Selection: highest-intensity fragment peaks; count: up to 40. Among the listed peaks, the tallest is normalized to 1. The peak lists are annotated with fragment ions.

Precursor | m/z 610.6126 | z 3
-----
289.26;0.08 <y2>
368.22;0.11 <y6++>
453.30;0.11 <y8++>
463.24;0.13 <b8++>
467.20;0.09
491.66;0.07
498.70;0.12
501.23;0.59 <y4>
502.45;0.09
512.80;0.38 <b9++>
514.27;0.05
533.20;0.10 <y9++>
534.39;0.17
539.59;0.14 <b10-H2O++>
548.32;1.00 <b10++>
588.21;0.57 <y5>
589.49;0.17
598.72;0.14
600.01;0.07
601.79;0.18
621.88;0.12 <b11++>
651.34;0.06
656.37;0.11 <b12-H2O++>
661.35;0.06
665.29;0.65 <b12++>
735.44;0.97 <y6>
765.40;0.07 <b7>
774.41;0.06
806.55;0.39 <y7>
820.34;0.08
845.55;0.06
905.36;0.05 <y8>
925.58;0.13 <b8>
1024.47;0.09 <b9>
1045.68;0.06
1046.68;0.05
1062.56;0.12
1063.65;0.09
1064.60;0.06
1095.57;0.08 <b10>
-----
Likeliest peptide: DHQGDVLC[+57.0215]VAFSPDNR
How sure: 99%
PTMs: carbamidomethylation on C8
Elemental formula: C76H116N24O27S
Monoisotopic mass: 1828.8162 Da
Precursor error: -0.2 ppm
Cleavages seen: 7 of 15
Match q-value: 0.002
From protein: Guanine nucleotide-binding protein (PAPYR_234, A0ABQ8UVT2)
Observed mass: 1828.816 Da
Residues the ladder does not order: D1-L7, P13-D14, N15-R16

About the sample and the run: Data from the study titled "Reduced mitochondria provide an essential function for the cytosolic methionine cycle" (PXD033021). The sample originates from Paratrimastix pyriformis. Experimental condition: material: cells; tmt channels: differential centrifugation subcellular fractions (LOPIT). Protease: trypsin. MS/MS on Orbitrap Fusion, fragmentation by CID. Fragment tolerance: 0.5 m/z.